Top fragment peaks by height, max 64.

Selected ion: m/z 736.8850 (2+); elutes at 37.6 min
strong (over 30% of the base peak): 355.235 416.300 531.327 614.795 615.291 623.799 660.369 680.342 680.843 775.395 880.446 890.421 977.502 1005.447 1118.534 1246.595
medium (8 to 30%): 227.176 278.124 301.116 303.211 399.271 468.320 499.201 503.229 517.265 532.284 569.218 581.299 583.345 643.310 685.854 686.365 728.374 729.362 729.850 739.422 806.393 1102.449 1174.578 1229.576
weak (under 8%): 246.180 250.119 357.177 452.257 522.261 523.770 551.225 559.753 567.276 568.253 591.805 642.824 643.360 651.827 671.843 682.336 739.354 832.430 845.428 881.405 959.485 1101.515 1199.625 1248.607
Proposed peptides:
1. IIQLDDDEN[Deamidated]IRK (firm, 99%)
Calculated monoisotopic mass: 1471.7518 Da; Explained intensity: 69%; Cleavages seen: 10 of 11; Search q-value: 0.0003
Peak assignments:
- b2, 227.176
- y2, 303.211
- b3, 355.235
- internal QLD, 357.177
- y3-NH3, 399.271
- y3, 416.300
- b4, 468.320
- y8^2, 503.229
- y4, 531.327
- b5, 583.345
- y10-H2O^2, 614.795
- y10-NH3^2, 615.291
- y10^2, 623.799
- y5, 660.369
- y11^2, 680.342
- y11^2 13C, 680.843
- precursor-NH3^2, 728.374
- y6, 775.395
- y7, 890.421
- y8, 1005.447
- y9-NH3, 1101.515
- y9, 1118.534
- y10-NH3, 1229.576
- y10, 1246.595

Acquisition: The sample was taken from Adineta vaga. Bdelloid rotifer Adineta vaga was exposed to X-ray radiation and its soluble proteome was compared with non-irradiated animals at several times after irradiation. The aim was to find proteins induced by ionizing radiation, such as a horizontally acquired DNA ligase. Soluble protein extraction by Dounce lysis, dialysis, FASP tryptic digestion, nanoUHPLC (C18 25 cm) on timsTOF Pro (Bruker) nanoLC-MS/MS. The sample: material: whole animal soluble protein extract. Protease for the digest: trypsin. The measurements were made on timsTOF Pro.